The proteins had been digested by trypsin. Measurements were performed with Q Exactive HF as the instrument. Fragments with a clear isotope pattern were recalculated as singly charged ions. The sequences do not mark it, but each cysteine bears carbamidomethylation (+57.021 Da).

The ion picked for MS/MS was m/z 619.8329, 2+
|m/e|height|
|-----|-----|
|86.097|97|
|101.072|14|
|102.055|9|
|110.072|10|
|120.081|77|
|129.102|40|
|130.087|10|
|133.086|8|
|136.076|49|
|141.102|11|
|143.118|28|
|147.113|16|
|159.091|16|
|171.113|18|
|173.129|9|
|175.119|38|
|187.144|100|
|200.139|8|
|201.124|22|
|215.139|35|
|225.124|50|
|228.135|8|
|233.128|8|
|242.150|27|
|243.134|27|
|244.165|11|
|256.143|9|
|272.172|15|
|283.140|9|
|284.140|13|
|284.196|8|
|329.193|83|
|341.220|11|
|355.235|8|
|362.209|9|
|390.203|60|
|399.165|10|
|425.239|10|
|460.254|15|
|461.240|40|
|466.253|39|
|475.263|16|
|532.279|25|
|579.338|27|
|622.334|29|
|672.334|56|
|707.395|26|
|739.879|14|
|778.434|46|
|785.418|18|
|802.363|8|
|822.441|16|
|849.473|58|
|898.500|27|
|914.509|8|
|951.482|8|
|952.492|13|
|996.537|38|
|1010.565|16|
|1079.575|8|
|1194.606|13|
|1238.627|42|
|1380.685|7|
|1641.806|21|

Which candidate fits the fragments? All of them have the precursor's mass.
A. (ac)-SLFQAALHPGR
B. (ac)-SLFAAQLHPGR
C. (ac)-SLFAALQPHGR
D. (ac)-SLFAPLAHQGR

Answer: B
Matched b and y ion counts: 9 for A, 13 for B, 11 for C and 8 for D.

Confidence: 0.99
Matched peaks:
- Imm-L/I, 86.097
- y3, 329.193
- Imm-F, 120.081
- b3, 390.203
- y8, 849.473
- b2-H2O, 225.124
- y7, 778.434
- b4, 461.240
- y4, 466.253
- y1, 175.119
- y9, 996.537
- a2, 215.139
- internal-QL, 242.150
- y5, 579.338
- b2, 243.134
- y6, 707.395
- b5, 532.279
- Imm-Q, 101.072
- y8 2+, 425.239
- Imm-H, 110.072
- a1, 102.055
- a3, 362.209